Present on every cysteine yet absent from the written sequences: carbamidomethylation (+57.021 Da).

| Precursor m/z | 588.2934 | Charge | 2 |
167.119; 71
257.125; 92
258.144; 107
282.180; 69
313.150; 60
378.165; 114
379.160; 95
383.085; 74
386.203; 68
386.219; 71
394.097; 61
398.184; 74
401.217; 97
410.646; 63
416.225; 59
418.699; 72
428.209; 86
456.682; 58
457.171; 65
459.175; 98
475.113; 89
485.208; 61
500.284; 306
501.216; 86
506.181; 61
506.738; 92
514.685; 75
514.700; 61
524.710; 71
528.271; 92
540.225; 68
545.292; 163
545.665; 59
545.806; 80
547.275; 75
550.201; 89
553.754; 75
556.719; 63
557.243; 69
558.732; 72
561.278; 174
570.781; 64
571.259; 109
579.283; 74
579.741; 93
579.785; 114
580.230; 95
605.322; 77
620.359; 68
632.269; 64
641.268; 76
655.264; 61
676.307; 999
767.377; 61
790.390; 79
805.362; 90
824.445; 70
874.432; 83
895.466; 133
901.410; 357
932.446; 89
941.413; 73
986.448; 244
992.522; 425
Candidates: {"QRFEDPQQK": "probable"}
Mods: none
Molecular formula: C50H78N16O17
Theoretical neutral mass: 1174.5731 Da
Bonds covered: 3 of 8
Order not fixed by the main ion series: Q1-E4, P6-Q7, Q8-K9
Matched peaks: y2-NH3 (258.144); y3-NH3 (386.203); y4 (500.284); b8-NH3++ (506.738); b4 (561.278); precursor-H2O++ (579.283); precursor-NH3++ (579.785); b5 (676.307); b7 (901.410)

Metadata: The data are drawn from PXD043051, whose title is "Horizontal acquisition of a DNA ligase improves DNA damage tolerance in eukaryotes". The sample is from Adineta vaga. Sample details: material: whole animal soluble protein extract. The digest was prepared with trypsin. Instrument used: timsTOF Pro.